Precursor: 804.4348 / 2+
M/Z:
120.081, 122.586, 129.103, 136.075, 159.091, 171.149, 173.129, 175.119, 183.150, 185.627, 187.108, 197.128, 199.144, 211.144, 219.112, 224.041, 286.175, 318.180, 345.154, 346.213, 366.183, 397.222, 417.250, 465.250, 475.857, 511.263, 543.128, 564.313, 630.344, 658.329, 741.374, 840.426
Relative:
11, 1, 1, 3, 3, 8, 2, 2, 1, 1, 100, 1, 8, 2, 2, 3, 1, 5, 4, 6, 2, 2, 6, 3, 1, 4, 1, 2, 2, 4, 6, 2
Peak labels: 187.11 y2; 120.08 F immonium; 171.15 a2; 199.14 b2; 417.25 b4; 346.21 b3; 318.18 int(VFA); 511.26 int(PLWN); 465.25 int(VFAF); 159.09 W immonium; 219.11 int(FA); 564.31 b5; 397.22 int(PLW); 211.14 int(PL); 366.18 int(FAF); 197.13 int(VP); 183.15 int(PL-CO); 286.18 y3
Putative IDs:
  VVFAFPLWNFTVPA [80%]
  anything else [20%]

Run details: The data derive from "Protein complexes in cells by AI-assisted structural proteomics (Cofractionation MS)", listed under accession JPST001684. The biological material was derived from Bacillus subtilis subsp. subtilis str. 168. enzyme=trypsin. Instrument used: Q Exactive.